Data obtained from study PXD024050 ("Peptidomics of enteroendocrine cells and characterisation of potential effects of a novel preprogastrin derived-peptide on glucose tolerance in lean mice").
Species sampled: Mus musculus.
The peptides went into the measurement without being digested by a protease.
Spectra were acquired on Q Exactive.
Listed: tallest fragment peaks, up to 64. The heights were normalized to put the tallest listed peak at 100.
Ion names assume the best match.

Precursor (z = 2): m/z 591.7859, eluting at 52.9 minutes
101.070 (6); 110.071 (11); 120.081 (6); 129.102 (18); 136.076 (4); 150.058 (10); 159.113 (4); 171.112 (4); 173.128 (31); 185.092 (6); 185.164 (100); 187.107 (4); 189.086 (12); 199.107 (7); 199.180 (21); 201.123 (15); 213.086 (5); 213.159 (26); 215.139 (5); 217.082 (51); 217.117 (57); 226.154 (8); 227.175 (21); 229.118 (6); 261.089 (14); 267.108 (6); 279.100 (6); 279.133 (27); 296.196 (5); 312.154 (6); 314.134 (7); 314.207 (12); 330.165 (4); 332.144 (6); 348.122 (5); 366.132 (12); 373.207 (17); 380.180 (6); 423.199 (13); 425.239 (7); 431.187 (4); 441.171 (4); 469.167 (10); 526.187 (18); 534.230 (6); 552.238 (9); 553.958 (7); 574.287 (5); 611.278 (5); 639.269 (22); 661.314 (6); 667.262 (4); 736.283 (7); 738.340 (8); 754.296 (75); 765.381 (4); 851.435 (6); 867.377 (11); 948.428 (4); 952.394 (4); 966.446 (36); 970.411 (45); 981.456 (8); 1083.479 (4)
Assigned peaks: immonium H = 110.071, a2 = 185.164, y2-18 = 199.107, b2 = 213.159, y2 = 217.117, y3-18 = 314.134, y3 = 332.144, int(HGID) = 423.199, int(SDEH) = 469.167, b7 = 738.340, b8 = 851.435, b9-18 = 948.428, y9-18 = 952.394, b9 = 966.446, y9 = 970.411, y10 = 1083.479
Peptide candidates: {"VISDEHGIDPT": "near certain"}
Modified residues: none
Calculated monoisotopic mass: 1181.5564 Da
Precursor error: +0.7 ppm
Explained intensity: 38%
Bond coverage: 5 of 10
Residues the ladder does not order: S3-G7, P10-T11